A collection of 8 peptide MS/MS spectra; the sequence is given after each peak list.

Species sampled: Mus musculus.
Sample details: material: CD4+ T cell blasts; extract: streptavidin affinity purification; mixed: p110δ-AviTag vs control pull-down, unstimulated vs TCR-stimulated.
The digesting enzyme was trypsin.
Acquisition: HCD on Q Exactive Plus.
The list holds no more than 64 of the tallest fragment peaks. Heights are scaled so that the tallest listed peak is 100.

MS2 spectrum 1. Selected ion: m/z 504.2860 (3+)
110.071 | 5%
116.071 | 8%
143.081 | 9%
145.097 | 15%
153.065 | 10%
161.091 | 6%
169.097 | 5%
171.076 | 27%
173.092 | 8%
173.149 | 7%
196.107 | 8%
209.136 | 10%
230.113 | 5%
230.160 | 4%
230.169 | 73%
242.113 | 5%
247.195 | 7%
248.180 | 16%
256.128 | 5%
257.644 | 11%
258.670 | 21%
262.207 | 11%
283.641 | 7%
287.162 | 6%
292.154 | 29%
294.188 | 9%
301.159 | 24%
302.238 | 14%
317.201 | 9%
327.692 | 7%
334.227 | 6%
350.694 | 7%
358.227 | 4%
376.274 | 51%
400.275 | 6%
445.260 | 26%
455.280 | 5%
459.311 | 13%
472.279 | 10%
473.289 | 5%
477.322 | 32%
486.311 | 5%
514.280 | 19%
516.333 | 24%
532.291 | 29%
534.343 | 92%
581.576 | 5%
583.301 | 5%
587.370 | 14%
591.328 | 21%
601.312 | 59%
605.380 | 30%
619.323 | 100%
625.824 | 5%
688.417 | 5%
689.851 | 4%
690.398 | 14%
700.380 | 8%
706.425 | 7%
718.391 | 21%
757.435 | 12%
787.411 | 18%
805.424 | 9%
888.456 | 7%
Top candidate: (+229.16)-SQSSVSTAGTK(+229.16) [99%]
Modified residues: a TMT 6/10/11-plex tag on the N-terminus and a TMT 6/10/11-plex tag on K11; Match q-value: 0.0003
Identified fragments: 145.097 [internal-TA-CO]; 173.092 [internal-TA]; 230.113 [internal-TAG]; 230.160 [y2-H2O(2+)]; 230.169 [cleaved tag]; 258.670 [y3-H2O(2+)]; 294.188 [y4-H2O(2+)]; 317.201 [b1]; 376.274 [y1]; 445.260 [b2]; 459.311 [y2-H2O]; 477.322 [y2]; 514.280 [b3-H2O]; 516.333 [y3-H2O]; 532.291 [b3]; 534.343 [y3]; 587.370 [y4-H2O]; 591.328 [a4]; 601.312 [b4-H2O]; 605.380 [y4]; 619.323 [b4]; 688.417 [y5-H2O]; 690.398 [a5]; 700.380 [b5-H2O]; 706.425 [y5]; 718.391 [b5]; 787.411 [b6-H2O]; 805.424 [b6]; 888.456 [b7-H2O]

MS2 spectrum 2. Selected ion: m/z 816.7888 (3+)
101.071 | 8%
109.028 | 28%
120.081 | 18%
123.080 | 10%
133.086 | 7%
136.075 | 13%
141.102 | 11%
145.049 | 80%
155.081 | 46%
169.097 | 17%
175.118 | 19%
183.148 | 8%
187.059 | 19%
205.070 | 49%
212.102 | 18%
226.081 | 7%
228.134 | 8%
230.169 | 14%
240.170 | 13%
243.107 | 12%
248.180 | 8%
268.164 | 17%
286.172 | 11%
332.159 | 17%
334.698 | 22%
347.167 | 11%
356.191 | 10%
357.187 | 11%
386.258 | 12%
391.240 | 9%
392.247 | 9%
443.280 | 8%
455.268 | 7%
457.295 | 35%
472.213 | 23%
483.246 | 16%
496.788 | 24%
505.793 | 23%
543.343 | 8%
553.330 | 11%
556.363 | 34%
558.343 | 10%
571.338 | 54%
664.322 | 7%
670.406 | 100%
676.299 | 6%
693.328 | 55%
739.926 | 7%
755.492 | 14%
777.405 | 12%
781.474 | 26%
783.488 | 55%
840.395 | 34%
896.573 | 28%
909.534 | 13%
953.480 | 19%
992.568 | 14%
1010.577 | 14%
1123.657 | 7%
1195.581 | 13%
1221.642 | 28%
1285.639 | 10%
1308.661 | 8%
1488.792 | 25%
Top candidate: (+229.16)-GVAVNLIPGLPAYILFM(+15.99)C(+57.02)VR [90%]
Modified residues: a TMT 6/10/11-plex tag on the N-terminus, oxidation on M17 and carbamidomethylation on C18; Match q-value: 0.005
Identified fragments: 120.081 [imm. F]; 136.075 [imm. Y]; 175.118 [y1]; 230.169 [cleaved tag]; 268.164 [internal-IPG]; 332.159 [internal-PAY]; 386.258 [b2]; 457.295 [b3]; 556.363 [b4]; 664.322 [y5-CH4SO]; 670.406 [b5]; 755.492 [a6]; 777.405 [y6-CH4SO]; 783.488 [b6]; 896.573 [b7]; 1221.642 [y10-CH4SO]; 1285.639 [y10]; 1488.792 [y13-CH4SO]

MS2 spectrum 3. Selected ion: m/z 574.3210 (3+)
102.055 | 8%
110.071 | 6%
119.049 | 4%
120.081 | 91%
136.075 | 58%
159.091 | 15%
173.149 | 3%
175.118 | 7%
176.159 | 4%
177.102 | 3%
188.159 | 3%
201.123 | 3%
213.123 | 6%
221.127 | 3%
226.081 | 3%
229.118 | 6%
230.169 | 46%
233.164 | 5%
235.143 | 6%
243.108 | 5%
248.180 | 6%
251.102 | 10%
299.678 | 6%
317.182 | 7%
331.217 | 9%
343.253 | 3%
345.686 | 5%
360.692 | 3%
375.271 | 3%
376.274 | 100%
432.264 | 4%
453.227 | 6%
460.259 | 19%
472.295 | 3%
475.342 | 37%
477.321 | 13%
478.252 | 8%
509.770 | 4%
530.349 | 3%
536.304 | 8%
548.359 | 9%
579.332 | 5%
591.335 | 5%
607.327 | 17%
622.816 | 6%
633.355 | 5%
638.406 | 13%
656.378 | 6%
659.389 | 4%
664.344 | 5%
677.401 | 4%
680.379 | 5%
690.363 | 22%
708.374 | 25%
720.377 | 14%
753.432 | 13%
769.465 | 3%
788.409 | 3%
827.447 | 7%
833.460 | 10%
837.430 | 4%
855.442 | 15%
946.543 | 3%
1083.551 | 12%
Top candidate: (+229.16)-TEFTFLDYVK(+229.16) [99%]
Modified residues: a TMT 6/10/11-plex tag on the N-terminus and a TMT 6/10/11-plex tag on K10; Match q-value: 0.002
Identified fragments: 102.055 [imm. E]; 120.081 [imm. F]; 136.075 [imm. Y]; 201.123 [internal-LD-CO]; 229.118 [internal-LD]; 230.169 [cleaved tag]; 331.217 [b1]; 376.274 [y1]; 432.264 [a2]; 460.259 [b2]; 475.342 [y2]; 579.332 [a3]; 607.327 [b3]; 638.406 [y3]; 680.379 [a4]; 690.363 [b4-H2O]; 708.374 [b4]; 753.432 [y4]; 827.447 [a5]; 837.430 [b5-H2O]; 855.442 [b5]; 1083.551 [b7]

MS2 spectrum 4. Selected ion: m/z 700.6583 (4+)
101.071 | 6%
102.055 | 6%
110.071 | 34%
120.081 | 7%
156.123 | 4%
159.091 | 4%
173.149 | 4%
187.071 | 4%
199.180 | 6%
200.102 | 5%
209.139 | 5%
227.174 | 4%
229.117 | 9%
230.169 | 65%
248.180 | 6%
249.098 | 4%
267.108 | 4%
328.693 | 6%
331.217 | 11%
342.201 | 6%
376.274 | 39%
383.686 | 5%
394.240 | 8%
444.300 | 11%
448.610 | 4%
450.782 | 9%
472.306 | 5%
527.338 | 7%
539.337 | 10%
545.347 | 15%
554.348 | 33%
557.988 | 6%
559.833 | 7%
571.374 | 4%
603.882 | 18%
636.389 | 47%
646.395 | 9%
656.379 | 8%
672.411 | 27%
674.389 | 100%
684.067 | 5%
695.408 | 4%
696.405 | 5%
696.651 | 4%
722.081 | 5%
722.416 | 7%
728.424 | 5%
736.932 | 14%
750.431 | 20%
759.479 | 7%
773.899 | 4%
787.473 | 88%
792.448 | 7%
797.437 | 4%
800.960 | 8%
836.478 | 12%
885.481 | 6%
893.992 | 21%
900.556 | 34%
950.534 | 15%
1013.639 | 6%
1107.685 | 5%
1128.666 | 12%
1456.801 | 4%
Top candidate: (+229.16)-TLTELILDAQEHVK(+229.16)NPYK(+229.16) [99%]
Modified residues: a TMT 6/10/11-plex tag on the N-terminus, a TMT 6/10/11-plex tag on K14 and a TMT 6/10/11-plex tag on K18; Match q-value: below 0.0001
Identified fragments: 101.071 [imm. Q]; 102.055 [imm. E]; 110.071 [imm. H]; 187.071 [internal-DA]; 199.180 [internal-LI-CO]; 200.102 [internal-AQ]; 227.174 [internal-LI]; 229.117 [internal-LD]; 230.169 [cleaved tag]; 249.098 [internal-EH-H2O]; 267.108 [internal-EH]; 331.217 [b1]; 342.201 [internal-ILD]; 376.274 [y1]; 444.300 [b2]; 448.610 [y7(3+)]; 472.306 [internal-K(+229.16)N]; 527.338 [b3-H2O]; 539.337 [y2]; 545.347 [b3]; 554.348 [y5(2+)]; 557.988 [y10(3+)]; 571.374 [internal-VK(+229.16)N]; 603.882 [y6(2+)]; 636.389 [y3]; 646.395 [a4]; 656.379 [b4-H2O]; 672.411 [y7(2+)]; 674.389 [b4]; 684.067 [b14(3+)]; 696.405 [precursor-NH3(4+)]; 696.651 [precursor-NH3(4+) isotope]; 722.081 [b15(3+)]; 722.416 [b15(3+) isotope]; 728.424 [y8-NH3(2+)]; 736.932 [y8(2+)]; 750.431 [y4]; 759.479 [a5]; 787.473 [b5]; 792.448 [y9-NH3(2+)]; 797.437 [b12(2+)]; 800.960 [y9(2+)]; 836.478 [y10(2+)]; 885.481 [y11-NH3(2+)]; 893.992 [y11(2+)]; 900.556 [b6]; 950.534 [y12(2+)]; 1013.639 [b7]; 1107.685 [y5]; 1128.666 [b8]; 1456.801 [b11]

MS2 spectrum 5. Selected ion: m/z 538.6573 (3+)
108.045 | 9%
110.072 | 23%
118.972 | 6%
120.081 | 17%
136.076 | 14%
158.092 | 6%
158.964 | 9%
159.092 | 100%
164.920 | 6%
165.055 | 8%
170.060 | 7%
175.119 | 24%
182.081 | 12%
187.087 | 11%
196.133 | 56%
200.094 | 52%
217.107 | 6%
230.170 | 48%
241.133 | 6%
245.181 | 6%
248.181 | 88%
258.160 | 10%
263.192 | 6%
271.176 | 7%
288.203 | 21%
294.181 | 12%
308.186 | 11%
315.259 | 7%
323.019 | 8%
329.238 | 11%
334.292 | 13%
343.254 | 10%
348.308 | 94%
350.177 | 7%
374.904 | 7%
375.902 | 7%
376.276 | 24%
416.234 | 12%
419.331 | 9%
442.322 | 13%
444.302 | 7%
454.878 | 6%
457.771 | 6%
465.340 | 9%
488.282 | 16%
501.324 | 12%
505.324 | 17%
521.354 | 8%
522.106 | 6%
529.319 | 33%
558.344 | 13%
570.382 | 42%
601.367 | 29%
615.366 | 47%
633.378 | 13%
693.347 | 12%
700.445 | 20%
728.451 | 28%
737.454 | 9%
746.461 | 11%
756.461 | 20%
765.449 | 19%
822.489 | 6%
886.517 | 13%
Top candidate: (+229.16)-LTNGIWVLAELR [99%]
Modified residues: a TMT 6/10/11-plex tag on the N-terminus; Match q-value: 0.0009
Identified fragments: 158.092 [y1-NH3]; 159.092 [imm. W]; 175.119 [y1]; 230.170 [cleaved tag]; 271.176 [y2-NH3]; 288.203 [y2]; 315.259 [a1]; 343.254 [b1]; 444.302 [b2]; 488.282 [y4]; 558.344 [b3]; 601.367 [y5]; 615.366 [b4]; 728.451 [b5]; 886.517 [y7]

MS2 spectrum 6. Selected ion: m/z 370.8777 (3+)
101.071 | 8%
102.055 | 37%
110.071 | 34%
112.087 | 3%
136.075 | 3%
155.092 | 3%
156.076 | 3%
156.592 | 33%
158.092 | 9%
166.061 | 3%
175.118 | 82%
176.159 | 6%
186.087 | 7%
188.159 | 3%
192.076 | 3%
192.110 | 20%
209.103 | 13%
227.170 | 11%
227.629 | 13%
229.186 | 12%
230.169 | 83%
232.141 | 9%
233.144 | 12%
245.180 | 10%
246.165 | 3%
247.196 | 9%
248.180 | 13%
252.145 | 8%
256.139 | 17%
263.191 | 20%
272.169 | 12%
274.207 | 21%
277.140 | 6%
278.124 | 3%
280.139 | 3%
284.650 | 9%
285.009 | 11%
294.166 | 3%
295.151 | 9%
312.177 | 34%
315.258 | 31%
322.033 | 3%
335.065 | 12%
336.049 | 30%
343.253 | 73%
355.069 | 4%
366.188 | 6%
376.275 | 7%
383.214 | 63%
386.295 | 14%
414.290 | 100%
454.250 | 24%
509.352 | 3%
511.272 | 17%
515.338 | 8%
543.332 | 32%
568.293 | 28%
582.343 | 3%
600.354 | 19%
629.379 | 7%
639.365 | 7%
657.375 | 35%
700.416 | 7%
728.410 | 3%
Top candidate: (+229.16)-IAEGGAAHR [99%]
Modified residues: a TMT 6/10/11-plex tag on the N-terminus; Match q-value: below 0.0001
Identified fragments: 102.055 [imm. E]; 110.071 [imm. H]; 112.087 [imm. R-NH3]; 156.592 [y2(2+)]; 158.092 [y1-NH3]; 175.118 [y1]; 186.087 [internal-GGA]; 192.110 [y3(2+)]; 209.103 [internal-AH]; 227.629 [y4(2+)]; 230.169 [cleaved tag]; 256.139 [y5(2+)]; 280.139 [internal-AAH]; 284.650 [y6(2+)]; 294.166 [y2-H2O]; 295.151 [y2-NH3]; 312.177 [y2]; 315.258 [a1]; 343.253 [b1]; 366.188 [y3-NH3]; 383.214 [y3]; 386.295 [a2]; 414.290 [b2]; 454.250 [y4]; 511.272 [y5]; 515.338 [a3]; 543.332 [b3]; 568.293 [y6]; 582.343 [b4-H2O]; 600.354 [b4]; 629.379 [a5]; 639.365 [b5-H2O]; 657.375 [b5]; 700.416 [a6]; 728.410 [b6]

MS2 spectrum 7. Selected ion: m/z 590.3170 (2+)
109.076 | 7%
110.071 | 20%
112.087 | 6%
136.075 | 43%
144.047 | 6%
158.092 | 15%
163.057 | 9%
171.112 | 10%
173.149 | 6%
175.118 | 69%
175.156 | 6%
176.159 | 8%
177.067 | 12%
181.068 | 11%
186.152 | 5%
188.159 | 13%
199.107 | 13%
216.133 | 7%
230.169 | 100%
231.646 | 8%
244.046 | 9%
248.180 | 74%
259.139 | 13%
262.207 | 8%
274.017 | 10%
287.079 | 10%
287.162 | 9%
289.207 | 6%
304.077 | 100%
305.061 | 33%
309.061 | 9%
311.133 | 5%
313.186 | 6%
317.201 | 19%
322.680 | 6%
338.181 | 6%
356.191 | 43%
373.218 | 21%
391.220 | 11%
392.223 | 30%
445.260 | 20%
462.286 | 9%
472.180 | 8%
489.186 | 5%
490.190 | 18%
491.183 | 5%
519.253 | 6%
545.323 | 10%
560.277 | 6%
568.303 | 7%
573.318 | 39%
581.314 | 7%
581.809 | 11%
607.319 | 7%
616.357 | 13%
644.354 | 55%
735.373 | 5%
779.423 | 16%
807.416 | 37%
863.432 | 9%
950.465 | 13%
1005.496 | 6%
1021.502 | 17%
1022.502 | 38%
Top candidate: (+229.16)-SQQAYPTR [99%]
Modified residues: a TMT 6/10/11-plex tag on the N-terminus; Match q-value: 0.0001
Identified fragments: 112.087 [imm. R-NH3]; 136.075 [imm. Y]; 158.092 [y1-NH3]; 175.118 [y1]; 230.169 [cleaved tag]; 259.139 [y2-NH3]; 289.207 [a1]; 317.201 [b1]; 356.191 [y3-NH3]; 373.218 [y3]; 445.260 [b2]; 519.253 [y4-NH3]; 545.323 [a3]; 573.318 [b3]; 581.314 [precursor-H2O(2+)]; 581.809 [precursor-NH3(2+)]; 607.319 [y5]; 616.357 [a4]; 644.354 [b4]; 735.373 [y6]; 779.423 [a5]; 807.416 [b5]; 863.432 [y7]

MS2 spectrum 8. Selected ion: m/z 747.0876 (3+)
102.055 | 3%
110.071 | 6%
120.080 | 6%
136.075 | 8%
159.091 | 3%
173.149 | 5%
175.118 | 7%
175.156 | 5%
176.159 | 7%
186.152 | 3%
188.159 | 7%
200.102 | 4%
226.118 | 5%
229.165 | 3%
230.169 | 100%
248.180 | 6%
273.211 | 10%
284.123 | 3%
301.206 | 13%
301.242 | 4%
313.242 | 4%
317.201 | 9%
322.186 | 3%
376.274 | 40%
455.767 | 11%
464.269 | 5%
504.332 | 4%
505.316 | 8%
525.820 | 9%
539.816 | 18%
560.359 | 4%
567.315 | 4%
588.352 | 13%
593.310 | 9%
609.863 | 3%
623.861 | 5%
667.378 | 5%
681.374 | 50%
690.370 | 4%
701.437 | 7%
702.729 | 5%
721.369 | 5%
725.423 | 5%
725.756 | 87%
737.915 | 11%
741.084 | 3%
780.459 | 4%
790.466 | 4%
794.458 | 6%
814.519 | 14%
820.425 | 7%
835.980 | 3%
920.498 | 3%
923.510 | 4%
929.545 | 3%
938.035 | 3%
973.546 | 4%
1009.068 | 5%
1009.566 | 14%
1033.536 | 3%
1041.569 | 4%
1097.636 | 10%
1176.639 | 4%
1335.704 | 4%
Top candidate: (+229.16)-AYEQK(+229.16)PADLLM(+15.99)EK(+229.16) [99%]
Modified residues: a TMT 6/10/11-plex tag on the N-terminus, a TMT 6/10/11-plex tag on K5, oxidation on M11 and a TMT 6/10/11-plex tag on K13; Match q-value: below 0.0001
Identified fragments: 102.055 [imm. E]; 136.075 [imm. Y]; 230.169 [cleaved tag]; 273.211 [a1]; 284.123 [internal-PAD]; 301.206 [b1]; 376.274 [y1]; 464.269 [b2]; 505.316 [y2]; 539.816 [b5(2+)]; 588.352 [y3-CH4SO]; 593.310 [b3]; 623.861 [b7(2+)]; 681.374 [b8(2+)]; 701.437 [y4-CH4SO]; 721.369 [b4]; 725.756 [precursor-CH4SO(3+)]; 737.915 [b9(2+)]; 741.084 [precursor-H2O(3+)]; 794.458 [b10(2+)]; 814.519 [y5-CH4SO]; 929.545 [y6-CH4SO]; 1097.636 [y8-CH4SO]